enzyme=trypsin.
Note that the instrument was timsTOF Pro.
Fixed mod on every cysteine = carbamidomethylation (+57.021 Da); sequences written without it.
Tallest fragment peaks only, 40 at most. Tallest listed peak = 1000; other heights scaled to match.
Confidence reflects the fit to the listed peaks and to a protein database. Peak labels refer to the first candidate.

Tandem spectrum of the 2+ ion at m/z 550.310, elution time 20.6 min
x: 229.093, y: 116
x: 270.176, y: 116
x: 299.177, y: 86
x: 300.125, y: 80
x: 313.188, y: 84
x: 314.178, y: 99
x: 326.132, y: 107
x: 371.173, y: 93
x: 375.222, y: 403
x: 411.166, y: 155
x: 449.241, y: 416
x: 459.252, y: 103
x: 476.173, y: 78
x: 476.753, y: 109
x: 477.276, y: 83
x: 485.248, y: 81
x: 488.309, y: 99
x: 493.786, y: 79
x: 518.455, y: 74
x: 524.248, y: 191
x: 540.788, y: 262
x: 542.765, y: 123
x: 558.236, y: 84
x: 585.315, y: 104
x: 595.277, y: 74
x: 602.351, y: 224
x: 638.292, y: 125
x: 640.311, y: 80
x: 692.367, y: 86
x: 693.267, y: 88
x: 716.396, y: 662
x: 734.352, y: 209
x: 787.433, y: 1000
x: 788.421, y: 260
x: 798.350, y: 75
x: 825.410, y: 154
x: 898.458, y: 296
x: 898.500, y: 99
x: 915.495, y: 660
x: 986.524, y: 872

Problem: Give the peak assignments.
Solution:
| m/z | ion |
|---|---|
| 375.222 | y(3) |
| 488.309 | y(4) |
| 602.351 | y(5) |
| 716.396 | y(6) |
| 787.433 | y(7) |
| 915.495 | y(8) |
| 986.524 | y(9) |
| 313.188 | b(3) |
| 898.458 | y(8)-NH3 |
| 449.241 | y(8)-H2O++ |
| 485.248 | y(9)-NH3++ |
| 595.277 | b(6)-NH3 |
| 229.093 | NN internal |

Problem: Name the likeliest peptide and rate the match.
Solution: IAQANNIDLK
Chance of being right: 99%
Could also be: nothing close

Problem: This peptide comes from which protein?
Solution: ABC transporter, periplasmic substrate-binding protein (BruAb2_0753, Q577M9), residues 157 to 166.